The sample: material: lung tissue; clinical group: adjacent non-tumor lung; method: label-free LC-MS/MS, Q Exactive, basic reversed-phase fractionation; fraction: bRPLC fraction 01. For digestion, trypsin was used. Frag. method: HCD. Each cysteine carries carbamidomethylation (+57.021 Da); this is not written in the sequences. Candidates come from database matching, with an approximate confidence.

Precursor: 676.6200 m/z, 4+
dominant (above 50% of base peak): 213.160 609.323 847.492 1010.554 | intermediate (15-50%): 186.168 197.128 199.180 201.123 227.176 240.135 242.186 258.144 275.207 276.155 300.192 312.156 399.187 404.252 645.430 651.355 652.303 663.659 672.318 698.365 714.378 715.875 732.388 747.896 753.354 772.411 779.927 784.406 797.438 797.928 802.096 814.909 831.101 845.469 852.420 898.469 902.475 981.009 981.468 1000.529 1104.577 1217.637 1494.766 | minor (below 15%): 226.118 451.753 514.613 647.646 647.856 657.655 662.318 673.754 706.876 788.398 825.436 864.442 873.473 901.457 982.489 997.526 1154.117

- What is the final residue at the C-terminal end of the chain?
  Lysine, K.

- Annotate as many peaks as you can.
    197.128 int PV
  201.123 int LS
  213.160 b2
  242.186 int KL
  258.144 y2-H2O
  276.155 y2
  300.192 b3
  312.156 int PVD
  399.187 int SPVD
  404.252 y3
  645.430 y5
  647.856 y11++
  698.365 b7
  747.896 y13++
  797.438 y14++
  802.096 y22+++
  831.101 y23+++
  845.469 y15-NH3++
  847.492 y7
  852.420 b9-NH3
  997.526 b10
  1010.554 y8
  1104.577 y20++
  1154.117 y21++
  1494.766 y13

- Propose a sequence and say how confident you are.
  VLSPVDSGNKLVAEGNLYSDKIKEK
Estimated confidence: 99%

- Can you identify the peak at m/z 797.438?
  Peak m/z 797.438 -> y14++: the last 14 residues (VAEGNLYSDKIKEK), charge 2+.

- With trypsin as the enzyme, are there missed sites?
  Missed cleavages: 3; C-terminal to K10, K21 and K23.